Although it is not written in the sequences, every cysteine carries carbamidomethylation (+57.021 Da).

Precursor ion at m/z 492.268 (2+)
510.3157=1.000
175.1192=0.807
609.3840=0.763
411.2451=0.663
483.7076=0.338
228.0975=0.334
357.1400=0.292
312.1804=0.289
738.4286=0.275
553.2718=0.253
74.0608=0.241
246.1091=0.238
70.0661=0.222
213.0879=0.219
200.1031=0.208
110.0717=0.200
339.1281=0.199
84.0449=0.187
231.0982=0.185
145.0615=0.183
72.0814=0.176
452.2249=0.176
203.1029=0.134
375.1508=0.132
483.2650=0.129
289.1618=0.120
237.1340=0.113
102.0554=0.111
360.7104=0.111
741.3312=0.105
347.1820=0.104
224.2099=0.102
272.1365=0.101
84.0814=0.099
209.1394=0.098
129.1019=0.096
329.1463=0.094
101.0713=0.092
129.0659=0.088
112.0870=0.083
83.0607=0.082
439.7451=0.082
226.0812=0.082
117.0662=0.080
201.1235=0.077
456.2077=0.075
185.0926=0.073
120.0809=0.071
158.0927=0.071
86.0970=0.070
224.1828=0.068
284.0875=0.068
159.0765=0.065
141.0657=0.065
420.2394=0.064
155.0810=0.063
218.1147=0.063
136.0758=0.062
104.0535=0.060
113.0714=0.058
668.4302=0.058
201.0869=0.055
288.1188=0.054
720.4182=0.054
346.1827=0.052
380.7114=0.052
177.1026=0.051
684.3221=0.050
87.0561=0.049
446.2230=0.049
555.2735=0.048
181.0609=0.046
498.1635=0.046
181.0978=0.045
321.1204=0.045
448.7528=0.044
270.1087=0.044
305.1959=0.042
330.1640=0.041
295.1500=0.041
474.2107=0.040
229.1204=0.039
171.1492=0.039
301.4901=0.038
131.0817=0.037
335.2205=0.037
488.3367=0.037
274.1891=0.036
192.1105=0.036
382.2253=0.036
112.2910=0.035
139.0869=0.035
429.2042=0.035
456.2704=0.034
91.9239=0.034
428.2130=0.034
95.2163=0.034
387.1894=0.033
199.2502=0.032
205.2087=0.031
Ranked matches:
1. SGTEVVVHR (firm)
Mods: none | Backbone bonds with an ion: 8 of 8 | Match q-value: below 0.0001 | Neutral mass: 982.521 Da | Stretches of unproven order: none
Identified fragments:
72.0814 → imm(V)
74.0608 → imm(T)
84.0449 → imm(E-H2O)
102.0554 → imm(E)
110.0717 → imm(H)
112.0870 → imm(R-NH3)
117.0662 → a2
131.0817 → int GT-CO
141.0657 → int GT-H2O
145.0615 → b2
158.0927 → y1-NH3
159.0765 → int GT
175.1192 → y1
201.1235 → int EV-CO
203.1029 → int TE-CO
209.1394 → int VH-CO
213.0879 → int TE-H2O
218.1147 → a3
228.0975 → b3-H2O
229.1204 → int EV
231.0982 → int TE
237.1340 → int VH
246.1091 → b3
270.1087 → int GTE-H2O
288.1188 → int GTE
295.1500 → y2-NH3
305.1959 → y5++
312.1804 → y2
330.1640 → int TEV
357.1400 → b4-H2O
360.7104 → y6-H2O++
375.1508 → b4
387.1894 → int GTEV
411.2451 → y3
420.2394 → y7++
439.7451 → y8-H2O++
448.7528 → y8++
456.2077 → b5-H2O
483.2650 → parent-H2O++
510.3157 → y4
555.2735 → b6-H2O
609.3840 → y5
720.4182 → y6-H2O
738.4286 → y6

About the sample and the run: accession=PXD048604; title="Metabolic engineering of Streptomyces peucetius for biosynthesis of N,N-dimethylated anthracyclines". Biological source: Streptomyces peucetius subsp. caesius. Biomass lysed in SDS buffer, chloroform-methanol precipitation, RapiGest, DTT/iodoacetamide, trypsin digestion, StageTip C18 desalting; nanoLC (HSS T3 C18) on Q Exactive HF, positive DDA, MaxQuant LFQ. Peptides were generated by digestion with trypsin. For these measurements the instrument was Q Exactive HF and fragmentation was done by HCD.